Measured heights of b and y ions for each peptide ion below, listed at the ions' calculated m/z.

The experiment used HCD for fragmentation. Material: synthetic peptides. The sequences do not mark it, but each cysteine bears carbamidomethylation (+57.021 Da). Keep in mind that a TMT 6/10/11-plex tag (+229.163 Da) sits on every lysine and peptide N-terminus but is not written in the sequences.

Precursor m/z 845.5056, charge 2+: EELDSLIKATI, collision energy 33
359.213: 320 b1
488.255: 390 b2
601.339: 180 b3
661.445: 380 y4
693.916: 999 b8²⁺
716.366: 809 b4
729.434: 919 b9²⁺
774.529: 180 y5
779.958: 709 b10²⁺
803.398: 150 b5
887.613: 70 y6
916.482: 230 b6
974.645: 430 y7
1029.567: 220 b7
1089.672: 130 y8
1202.756: 120 y9
1331.798: 100 y10

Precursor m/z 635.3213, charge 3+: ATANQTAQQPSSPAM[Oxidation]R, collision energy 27
175.119: 60 y1
381.184: 320 y7²⁺
473.292: 70 b3
509.243: 50 y9²⁺
587.335: 80 b4
664.308: 90 y6
715.394: 200 b5
761.361: 999 y7
816.441: 150 b6
887.478: 330 b7
889.420: 180 y8
1015.537: 130 b8
1017.478: 80 y9
1143.596: 130 b9

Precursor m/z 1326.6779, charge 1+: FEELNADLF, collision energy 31
377.239: 310 b1
506.281: 500 b2
635.324: 999 b3
748.408: 519 b4
862.451: 519 b5
933.488: 220 b6
1048.515: 829 b7
1161.599: 100 b8

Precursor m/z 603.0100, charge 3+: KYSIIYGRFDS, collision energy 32
106.050: 57 y1
221.077: 114 y2
294.218: 400 b1²⁺
368.145: 29 y3
375.749: 314 b2²⁺
419.265: 828 b3²⁺
475.807: 770 b4²⁺
532.349: 999 b5²⁺
581.268: 171 y5
587.428: 57 b1
613.881: 400 b6²⁺
642.392: 228 b7²⁺
744.331: 342 y6
837.523: 57 b3
857.415: 314 y7
950.608: 29 b4
970.499: 143 y8
1057.531: 114 y9
1220.595: 114 y10

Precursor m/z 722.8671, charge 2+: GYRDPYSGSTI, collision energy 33
132.102: 70 y1
233.150: 430 y2
287.192: 50 b1
320.182: 50 y3
409.722: 30 b5²⁺
450.255: 50 b2
464.235: 80 y5
491.253: 190 b6²⁺
534.769: 180 b7²⁺
563.280: 190 b8²⁺
606.356: 90 b3
606.796: 539 b9²⁺
627.298: 30 y6
657.320: 849 b10²⁺
721.383: 999 b4
724.351: 589 y7
839.378: 20 y8
981.499: 60 b6
995.479: 20 y9
1125.553: 60 b8
1158.543: 30 y10
1212.585: 80 b9
1313.632: 20 b10

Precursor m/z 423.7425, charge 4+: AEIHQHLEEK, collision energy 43
301.207: 360 b1
340.700: 140 b4²⁺
376.276: 490 y1
404.729: 160 b5²⁺
430.250: 999 b2
442.756: 10 y5²⁺
473.259: 40 b6²⁺
505.318: 320 y2
543.334: 579 b3
634.361: 200 y3
680.393: 320 b4
747.445: 70 y4
808.451: 150 b5
884.504: 20 y5

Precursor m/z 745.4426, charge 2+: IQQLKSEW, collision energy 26
205.097: 40 y1
343.254: 330 b1
471.313: 150 b2
535.360: 250 b5²⁺
578.876: 160 b6²⁺
599.371: 140 b3
643.398: 999 b7²⁺
712.456: 120 b4
778.430: 170 y4
891.514: 110 y5
1019.572: 120 y6
1147.631: 300 y7

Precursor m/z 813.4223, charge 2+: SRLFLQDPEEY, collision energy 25
487.803: 20 b6²⁺
537.219: 150 y4
545.316: 999 b7²⁺
593.843: 10 b8²⁺
652.246: 10 y5
658.364: 80 b9²⁺
722.885: 160 b10²⁺
974.598: 10 b6
1089.625: 60 b7